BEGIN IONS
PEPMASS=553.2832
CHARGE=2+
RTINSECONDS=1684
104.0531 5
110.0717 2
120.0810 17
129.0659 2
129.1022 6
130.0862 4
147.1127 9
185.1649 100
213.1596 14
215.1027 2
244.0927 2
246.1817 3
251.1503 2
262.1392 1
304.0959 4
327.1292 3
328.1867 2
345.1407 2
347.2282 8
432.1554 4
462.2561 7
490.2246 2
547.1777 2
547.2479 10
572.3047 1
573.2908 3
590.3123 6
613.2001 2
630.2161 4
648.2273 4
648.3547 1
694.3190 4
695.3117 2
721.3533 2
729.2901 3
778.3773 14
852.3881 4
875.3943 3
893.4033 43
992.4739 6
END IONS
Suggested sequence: IVGAAVM[Oxidation]ADDK 0.99
Mods: oxidation on M7 | Theoretical neutral mass: 1104.5485 Da | Explained intensity: 61% | Protein's organism: Chlamydomonas reinhardtii
Fragment annotation: immonium M (104.0531); GA internal (129.0659); y1-H2O (129.1022); y1-NH3 (130.0862); y1 (147.1127); a2 (185.1649); b2 (213.1596); y2 (262.1392); y9-H2O (875.3943); y9 (893.4033); y10 (992.4739)

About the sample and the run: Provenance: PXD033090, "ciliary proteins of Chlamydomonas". The sample comes from Chlamydomonas reinhardtii. The sample: strain: 21gr (CC-1690, mt+); genotype: wild type; material: cilia. The proteins underwent trypsin digestion. Run on Q Exactive HF, fragmented with HCD.